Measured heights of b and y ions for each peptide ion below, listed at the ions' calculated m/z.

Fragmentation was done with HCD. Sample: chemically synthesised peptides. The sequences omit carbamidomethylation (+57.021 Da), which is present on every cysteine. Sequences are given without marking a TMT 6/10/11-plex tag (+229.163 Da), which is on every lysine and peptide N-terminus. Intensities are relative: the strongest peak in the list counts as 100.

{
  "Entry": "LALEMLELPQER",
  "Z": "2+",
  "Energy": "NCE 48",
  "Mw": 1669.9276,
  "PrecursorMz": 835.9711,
  "mz": [175.119,304.162,343.254,414.291,432.220,527.375,529.273,642.357,656.418,771.400,787.459,884.484,900.543,1015.524,1029.585,1144.567,1257.651,1328.688],
  "intensity": [67,11,84,81,4,37,37,36,100,4,50,5,15,9,11,3,3,4],
  "ann": ["y1","y2","b1","b2","y3","b3","y4","y5","b4","y6","b5","y7","b6","y8","b7","y9","y10","y11"]
}

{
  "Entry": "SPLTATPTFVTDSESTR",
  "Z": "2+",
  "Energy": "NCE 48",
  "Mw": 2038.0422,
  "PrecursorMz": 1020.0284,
  "mz": [175.119,276.167,317.202,363.199,414.255,492.241,527.339,579.273,628.387,694.300,699.424,795.348,800.472,894.416,998.572,1041.485,1142.532,1239.585],
  "intensity": [61,15,100,43,8,6,34,85,39,7,24,5,18,4,2,3,2,5],
  "ann": ["y1","y2","b1","y3","b2","y4","b3","y5","b4","y6","b5","y7","b6","y8","b8","y9","y10","y11"]
}

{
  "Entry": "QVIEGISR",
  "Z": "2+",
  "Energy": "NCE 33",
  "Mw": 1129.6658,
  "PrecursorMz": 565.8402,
  "mz": [175.119,262.151,358.229,375.235,432.257,457.297,561.299,570.381,674.383,699.424,756.445,773.452,869.529,956.561],
  "intensity": [76,9,77,3,100,49,17,48,36,67,65,49,41,23],
  "ann": ["y1","y2","b1","y3","y4","b2","y5","b3","y6","b4","b5","y7","b6","b7"]
}

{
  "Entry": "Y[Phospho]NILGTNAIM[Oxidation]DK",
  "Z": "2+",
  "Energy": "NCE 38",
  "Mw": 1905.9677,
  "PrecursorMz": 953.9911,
  "mz": [376.276,473.200,491.303,587.243,638.338,700.327,751.422,813.411,822.459,870.432,936.502,971.480,1085.523,1094.571,1156.560,1207.655,1269.644],
  "intensity": [100,24,18,51,5,46,3,42,3,12,3,5,12,7,12,4,10],
  "ann": ["y1","b1","y2","b2","y3","b3","y4","b4","y5","b5","y6","b6","b7","y8","b8","y9","b9"]
}

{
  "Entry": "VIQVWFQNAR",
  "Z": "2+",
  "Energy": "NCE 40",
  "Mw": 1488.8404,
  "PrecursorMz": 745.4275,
  "mz": [175.119,246.156,329.239,360.199,442.323,488.258,570.381,635.326,669.450,821.405,855.529,920.474,1002.597,1048.532,1161.616,1315.736],
  "intensity": [84,11,100,9,53,10,82,11,72,29,25,15,7,21,34,6],
  "ann": ["y1","y2","b1","y3","b2","y4","b3","y5","b4","y6","b5","y7","b6","y8","y9","b9"]
}

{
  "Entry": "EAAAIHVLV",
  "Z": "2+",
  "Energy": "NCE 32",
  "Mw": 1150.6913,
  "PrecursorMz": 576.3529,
  "mz": [231.170,411.737,461.271,467.298,501.287,517.813,572.324,685.408,822.467],
  "intensity": [1,100,38,2,1,9,8,27,2],
  "ann": ["y2","b6^2","b7^2","y4","b3","b8^2","b4","b5","b6"]
}

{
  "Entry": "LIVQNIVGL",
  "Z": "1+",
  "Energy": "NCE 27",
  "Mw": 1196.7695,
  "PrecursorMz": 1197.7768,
  "mz": [343.254,456.338,555.407,643.377,683.465,797.508,855.530,910.592,1009.661,1066.682],
  "intensity": [14,33,42,1,38,52,1,100,94,22],
  "ann": ["b1","b2","b3","y6","b4","b5","y8","b6","b7","b8"]
}

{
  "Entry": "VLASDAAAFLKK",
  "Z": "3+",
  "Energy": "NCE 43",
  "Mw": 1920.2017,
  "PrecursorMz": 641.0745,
  "mz": [329.239,367.270,376.276,423.812,442.323,497.347,513.360,532.865,568.384,600.392,603.902,661.416,704.932,715.419,733.534,740.450,773.474,786.456,796.992,846.618,857.493,928.530,993.686,1064.723,1075.599,1135.760,1188.683,1206.797,1321.824,1408.856],
  "intensity": [100,9,60,14,59,25,35,17,9,12,36,7,16,71,29,23,6,32,24,15,31,24,19,13,10,8,5,5,5,6],
  "ann": ["b1","y2^2","y1","y3^2","b2","y4^2","b3","y5^2","y6^2","b4","y7^2","y8^2","y9^2","b5","y2","y10^2","b11^2","b6","y11^2","y3","b7","b8","y4","y5","b9","y6","b10","y7","y8","y9"]
}

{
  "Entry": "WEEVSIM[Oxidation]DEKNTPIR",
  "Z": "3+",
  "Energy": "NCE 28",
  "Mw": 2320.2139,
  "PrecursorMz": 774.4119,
  "mz": [175.119,385.256,416.250,479.306,486.303,543.827,545.292,600.346,601.341,674.335,773.403,774.916,824.451,860.435,861.445,888.972,918.466,953.493,968.990,973.519,1074.058,1235.582],
  "intensity": [13,6,7,11,2,42,7,4,5,12,7,100,4,7,5,3,2,2,4,3,4,2],
  "ann": ["y1","y3","b1","y6^2","y4","y7^2","b2","y5","y8^2","b3","b4","y11^2","y12^2","b5","b10^2","y13^2","b11^2","y14^2","b12^2","b6","b14^2","b8"]
}

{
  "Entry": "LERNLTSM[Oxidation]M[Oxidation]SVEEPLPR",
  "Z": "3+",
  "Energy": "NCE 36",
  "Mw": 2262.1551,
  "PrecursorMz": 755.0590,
  "mz": [175.119,272.172,314.703,343.254,371.724,385.256,428.266,472.297,478.790,482.309,522.306,595.824,611.351,669.341,740.394,762.392,826.913,839.462,891.434,926.494,956.573,996.503,1043.605,1073.530],
  "intensity": [22,20,6,6,10,2,4,8,8,100,8,6,31,2,27,2,6,24,8,24,2,2,2,2],
  "ann": ["y1","y2","b3^2","b1","b4^2","y3","b5^2","b2","b6^2","y4","b7^2","b8^2","y5","b9^2","y6","b11^2","b12^2","y7","b13^2","y8","b6","b15^2","b7","y9"]
}

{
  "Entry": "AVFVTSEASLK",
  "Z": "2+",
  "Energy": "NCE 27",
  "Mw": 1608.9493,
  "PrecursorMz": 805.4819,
  "mz": [301.207,376.276,400.276,489.360,547.344,576.392,646.413,647.429,747.460,776.472,834.492,863.504,963.535,964.551,1034.572,1063.620,1121.604,1210.688,1234.688,1309.756],
  "intensity": [72,60,100,22,63,31,68,53,31,19,13,38,25,67,15,28,14,46,6,24],
  "ann": ["b1","y1","b2","y2","b3","y3","b4","y4","b5","y5","b6","y6","b7","y7","b8","y8","b9","y9","b10","y10"]
}

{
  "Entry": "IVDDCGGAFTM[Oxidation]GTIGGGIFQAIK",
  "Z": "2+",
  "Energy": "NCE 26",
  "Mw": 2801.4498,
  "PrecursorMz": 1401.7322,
  "mz": [343.254,376.276,442.323,489.360,557.350,560.397,672.377,688.456,832.407,835.524,889.429,946.450,1017.487,1062.651,1119.672,1164.556,1232.756,1333.804,1390.826,1412.639,1570.708,1638.909,1683.792],
  "intensity": [19,100,29,28,78,44,88,17,17,41,24,13,37,16,99,38,33,17,25,22,16,26,25],
  "ann": ["b1","y1","b2","y2","b3","y3","b4","y4","b5","y5","b6","b7","b8","y8","y9","b9","y10","y11","y12","b11","b13","y14","b14"]
}

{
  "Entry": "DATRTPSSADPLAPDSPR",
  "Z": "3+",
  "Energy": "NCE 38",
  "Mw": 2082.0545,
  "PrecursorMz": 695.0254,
  "mz": [175.119,272.172,286.145,337.195,345.197,359.204,387.719,416.234,426.732,517.282,523.277,558.796,571.283,616.309,642.321,664.836,721.378,755.405,756.896,852.457,862.936,869.940,1231.612,1309.638],
  "intensity": [5,4,1,5,4,33,2,1,2,1,2,2,9,100,6,6,9,2,9,38,7,2,2,1],
  "ann": ["y1","y2","y5^2","b4^2","b1","y3","b5^2","b2","y8^2","b3","b8^2","b9^2","y5","b10^2","y6","b11^2","b12^2","y7","b13^2","y8","b15^2","y17^2","b10","y13"]
}